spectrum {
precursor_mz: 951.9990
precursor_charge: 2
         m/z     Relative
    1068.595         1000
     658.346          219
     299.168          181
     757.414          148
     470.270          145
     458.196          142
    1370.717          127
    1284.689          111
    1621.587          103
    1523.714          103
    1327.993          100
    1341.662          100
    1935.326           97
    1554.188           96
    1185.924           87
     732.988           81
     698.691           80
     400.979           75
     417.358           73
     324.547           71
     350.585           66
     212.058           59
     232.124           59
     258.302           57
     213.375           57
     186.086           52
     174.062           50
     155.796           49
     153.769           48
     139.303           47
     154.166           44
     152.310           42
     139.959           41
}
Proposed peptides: {"NALSFSGSAPTLVSTPTPR": "strong"}
Molecular formula: C83H135N23O28; Calculated monoisotopic mass: 1901.9847 Da; Bond coverage: 7 of 18; Order not shown by the fragments: N1-A2, S4-F5, S6-A9, P10-L12, S14-T15, P16-R19
Peak assignments: 186.09 -> b2 | 299.17 -> b3 | 470.27 -> y4 | 658.35 -> y6 | 757.41 -> y7 | 1068.60 -> y10 | 1370.72 -> y14

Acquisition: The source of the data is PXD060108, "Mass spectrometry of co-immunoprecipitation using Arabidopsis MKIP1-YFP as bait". Species of origin: Arabidopsis thaliana. Sample details: strain: Col-0; extract: anti-YFP co-immunoprecipitate. Digestion: trypsin. MS instrument: Q Exactive. Processing: isotope clusters collapsed and converted to charge 1; other peaks left as measured.